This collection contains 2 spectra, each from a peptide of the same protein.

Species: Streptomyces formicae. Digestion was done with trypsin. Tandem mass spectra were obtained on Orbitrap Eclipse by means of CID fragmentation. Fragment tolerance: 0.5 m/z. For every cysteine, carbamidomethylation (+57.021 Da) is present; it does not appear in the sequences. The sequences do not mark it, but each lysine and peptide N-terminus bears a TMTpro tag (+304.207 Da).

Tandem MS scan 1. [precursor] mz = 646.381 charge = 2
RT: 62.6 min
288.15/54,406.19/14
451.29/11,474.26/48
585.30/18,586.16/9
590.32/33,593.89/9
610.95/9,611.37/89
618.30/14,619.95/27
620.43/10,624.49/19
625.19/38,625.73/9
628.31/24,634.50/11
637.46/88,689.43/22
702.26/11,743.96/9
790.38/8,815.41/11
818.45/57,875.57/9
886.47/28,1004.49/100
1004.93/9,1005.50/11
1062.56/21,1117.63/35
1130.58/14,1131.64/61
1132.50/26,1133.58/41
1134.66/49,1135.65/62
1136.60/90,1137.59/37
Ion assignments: y2 +LR 288.15, y4 +GE 474.26, y6 +VE 702.26, y7 +L 815.41, y8 +A 886.47, b1 +T 406.19, b3 +AL 590.32, b4 +V 689.43, b5 +E 818.45, b6 +G 875.57, b7 +E 1004.49, b8 +L 1117.63, y5-H2O 585.30, a5 790.38, precursor-H2O^2 637.46, y5-H2O iso1 586.16
First choice: TALVEGELR
Match confidence: very strong, 99%

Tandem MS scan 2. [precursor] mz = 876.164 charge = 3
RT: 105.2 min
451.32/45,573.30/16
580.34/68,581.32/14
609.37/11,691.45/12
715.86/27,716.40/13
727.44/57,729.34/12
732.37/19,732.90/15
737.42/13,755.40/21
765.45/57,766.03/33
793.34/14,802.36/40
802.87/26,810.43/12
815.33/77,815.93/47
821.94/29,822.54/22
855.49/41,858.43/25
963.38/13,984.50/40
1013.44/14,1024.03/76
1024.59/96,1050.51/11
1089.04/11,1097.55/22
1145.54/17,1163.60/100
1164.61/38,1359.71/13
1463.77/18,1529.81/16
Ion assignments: y1 +K 451.32, y2 +E 580.34, y3 +F 727.44, y4 +Q 855.49, y5 +E 984.50, y6 +L 1097.55, y10 1463.77, y10^2 732.37, b3 +ICI 691.45, b7 963.38, b8 +S 1050.51, b9 +L 1163.60, b11 +PV 1359.71, b12^2 +A 715.86, b13 +V 1529.81, b13^2 765.45, b14^2 +L 821.94, b17^2 +EQF 1024.03, b18^2 +E 1089.04, b9-H2O 1145.54, b9-H2O^2 573.30, y2 iso1 581.32, b9 iso1 1164.61
First choice: ICISGGASLPVAVLEQFEK
Match confidence: very strong, 99%

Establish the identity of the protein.
Long-chain-fatty-acid--CoA ligase (KY5_7307, A0A291QLK2).

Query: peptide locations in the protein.
TALVEGELR (21-29), ICISGGASLPVAVLEQFEK (273-291).

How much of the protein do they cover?
6%, that is 28 of 505 residues.